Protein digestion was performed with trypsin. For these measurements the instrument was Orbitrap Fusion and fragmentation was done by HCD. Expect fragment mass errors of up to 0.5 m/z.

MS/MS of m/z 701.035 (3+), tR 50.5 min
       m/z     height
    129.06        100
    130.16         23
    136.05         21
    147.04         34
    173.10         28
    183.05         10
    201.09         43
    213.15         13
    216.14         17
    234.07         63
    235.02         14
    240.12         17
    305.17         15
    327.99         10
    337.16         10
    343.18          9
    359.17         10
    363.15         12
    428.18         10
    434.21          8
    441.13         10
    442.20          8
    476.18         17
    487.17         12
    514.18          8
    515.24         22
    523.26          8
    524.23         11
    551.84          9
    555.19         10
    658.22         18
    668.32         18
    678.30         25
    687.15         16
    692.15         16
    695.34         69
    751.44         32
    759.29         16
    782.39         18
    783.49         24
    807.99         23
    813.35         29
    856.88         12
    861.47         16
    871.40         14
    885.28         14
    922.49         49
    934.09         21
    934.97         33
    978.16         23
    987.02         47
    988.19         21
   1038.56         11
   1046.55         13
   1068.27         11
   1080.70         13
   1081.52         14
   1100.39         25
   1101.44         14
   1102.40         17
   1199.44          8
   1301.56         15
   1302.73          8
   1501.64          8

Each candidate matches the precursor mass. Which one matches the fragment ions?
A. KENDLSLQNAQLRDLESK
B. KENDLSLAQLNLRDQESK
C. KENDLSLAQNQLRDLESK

C, which is KENDLSLAQNQLRDLESK. Count the b and y ions that match: 17 for A, 16 for B and 20 for C.

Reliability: 99%
Peak annotations: y1 (147.04) | y2 (234.07) | y3 (363.15) | y4 (476.18) | y9 (1102.40) | y9++ (551.84) | y11 (1301.56) | y13 (1501.64) | y13++ (751.44) | y14++ (807.99) | y16++ (922.49) | y17++ (987.02) | b4 (487.17) | b6 (687.15) | b8 (871.40) | b12++ (678.30) | b14++ (813.35) | b16++ (934.97) | y1-H2O (129.06) | y2-H2O (216.14) | b2-H2O (240.12) | b7-H2O (782.39) | b17++ or y17-H2O++ (978.16) | p-H2O+++ (695.34) | y11 13C (1302.73)